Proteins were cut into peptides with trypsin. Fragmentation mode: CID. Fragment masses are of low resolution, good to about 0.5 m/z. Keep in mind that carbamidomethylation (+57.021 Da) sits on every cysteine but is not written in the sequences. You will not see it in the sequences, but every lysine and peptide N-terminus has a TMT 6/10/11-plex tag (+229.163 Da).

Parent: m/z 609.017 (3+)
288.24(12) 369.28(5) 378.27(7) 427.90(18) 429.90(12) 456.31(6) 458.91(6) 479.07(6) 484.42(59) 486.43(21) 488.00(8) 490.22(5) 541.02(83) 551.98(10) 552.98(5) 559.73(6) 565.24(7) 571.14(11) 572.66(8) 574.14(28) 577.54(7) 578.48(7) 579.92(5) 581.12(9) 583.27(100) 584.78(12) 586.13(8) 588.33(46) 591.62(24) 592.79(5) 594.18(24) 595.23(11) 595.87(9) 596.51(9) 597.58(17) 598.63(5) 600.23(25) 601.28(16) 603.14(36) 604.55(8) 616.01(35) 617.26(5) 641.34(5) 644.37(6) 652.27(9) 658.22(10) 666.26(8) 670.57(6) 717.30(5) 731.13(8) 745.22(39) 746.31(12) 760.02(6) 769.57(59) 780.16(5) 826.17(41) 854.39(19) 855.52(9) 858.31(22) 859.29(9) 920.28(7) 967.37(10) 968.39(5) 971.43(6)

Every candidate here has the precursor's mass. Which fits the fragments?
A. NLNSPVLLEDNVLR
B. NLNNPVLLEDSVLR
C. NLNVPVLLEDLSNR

Answer: A (NLNSPVLLEDNVLR). Matched b and y ions: 12 for A, 2 for B and 4 for C.

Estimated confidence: 0.99
Fragment matches: 541.02 b8++, 484.42 b7++, 769.57 b12++, 826.17 b13++, 745.22 y6, 603.14 precursor-H2O+++, 616.01 y5, 858.31 y7, 486.43 y8++, 854.39 b6, 584.78 y10++, 746.31 y6 M+1, 429.90 y7++, 571.14 b3, 658.22 b4, 967.37 b7, 855.52 b6 M+1, 859.29 y7 M+1, 971.43 y8, 968.39 b7 M+1